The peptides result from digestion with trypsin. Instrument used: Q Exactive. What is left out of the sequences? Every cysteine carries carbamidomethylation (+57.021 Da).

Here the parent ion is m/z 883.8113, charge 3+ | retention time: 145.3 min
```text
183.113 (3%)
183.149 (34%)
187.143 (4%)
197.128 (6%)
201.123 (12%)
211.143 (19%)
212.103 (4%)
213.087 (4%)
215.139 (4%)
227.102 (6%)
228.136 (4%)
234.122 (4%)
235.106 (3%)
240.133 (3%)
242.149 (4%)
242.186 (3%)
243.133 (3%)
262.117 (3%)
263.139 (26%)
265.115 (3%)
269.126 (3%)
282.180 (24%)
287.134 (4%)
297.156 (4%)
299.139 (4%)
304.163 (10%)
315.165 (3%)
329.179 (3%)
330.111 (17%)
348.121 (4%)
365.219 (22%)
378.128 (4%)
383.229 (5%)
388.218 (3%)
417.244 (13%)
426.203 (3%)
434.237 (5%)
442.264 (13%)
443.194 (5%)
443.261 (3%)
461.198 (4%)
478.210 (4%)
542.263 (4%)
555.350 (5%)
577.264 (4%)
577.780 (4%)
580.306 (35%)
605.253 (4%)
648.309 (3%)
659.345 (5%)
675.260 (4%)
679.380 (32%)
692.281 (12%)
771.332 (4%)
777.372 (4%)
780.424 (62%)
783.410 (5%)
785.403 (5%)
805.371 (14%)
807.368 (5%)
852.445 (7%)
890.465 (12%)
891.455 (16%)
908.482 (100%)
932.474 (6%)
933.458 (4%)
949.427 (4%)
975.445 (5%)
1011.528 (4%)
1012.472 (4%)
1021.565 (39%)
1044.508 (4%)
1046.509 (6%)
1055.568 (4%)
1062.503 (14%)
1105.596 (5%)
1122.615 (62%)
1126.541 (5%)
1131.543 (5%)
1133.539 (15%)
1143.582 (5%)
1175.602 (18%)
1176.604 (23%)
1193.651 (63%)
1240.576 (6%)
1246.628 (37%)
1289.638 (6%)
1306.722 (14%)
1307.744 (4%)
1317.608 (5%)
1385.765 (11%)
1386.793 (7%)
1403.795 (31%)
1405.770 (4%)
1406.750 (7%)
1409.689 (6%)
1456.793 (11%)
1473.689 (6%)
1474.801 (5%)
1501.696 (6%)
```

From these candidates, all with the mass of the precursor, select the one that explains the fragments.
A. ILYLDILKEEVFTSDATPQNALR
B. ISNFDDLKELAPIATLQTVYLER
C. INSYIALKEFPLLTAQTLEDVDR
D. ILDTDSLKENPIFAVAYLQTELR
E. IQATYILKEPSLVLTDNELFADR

Answer: B
Looking at matched b and y ions, we get 1 for A, 22 for B, 3 for C, 1 for D and 2 for E.

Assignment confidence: almost certain, 99%
Fragment assignments: 183.11 is b2-18 | 183.15 is internal PI-28 | 187.14 is internal TL-28 | 197.13 is internal TL-18 | 201.12 is b2 | 211.14 is internal PI | 215.14 is internal TL | 234.12 is internal NF-28 | 242.15 is internal LQ | 242.19 is internal LK | 243.13 is internal EL | 262.12 is internal NF | 263.14 is internal VY | 282.18 is internal LAP | 287.13 is y2-17 | 297.16 is b3-18 | 304.16 is y2 | 315.17 is b3 | 329.18 is internal QTV | 378.13 is internal FDD | 383.23 is internal PIAT | 417.24 is y3 | 442.26 is internal KELA | 577.26 is b5 | 580.31 is y4 | 675.26 is b6-17 | 679.38 is y5 | 692.28 is b6 | 777.37 is a7 | 780.42 is y6 | 805.37 is b7 | 890.47 is y7-18 | 891.46 is y7-17 | 908.48 is y7 | 933.46 is b8 | 1021.57 is y8 | 1044.51 is b9-18 | 1062.50 is b9 | 1105.60 is y9-17 | 1122.62 is y9 | 1175.60 is b10 | 1176.60 is y10-17 | 1193.65 is y10 | 1246.63 is b11 | 1306.72 is y11 | 1385.77 is y12-18 | 1403.80 is y12 | 1456.79 is b13 | 1474.80 is y13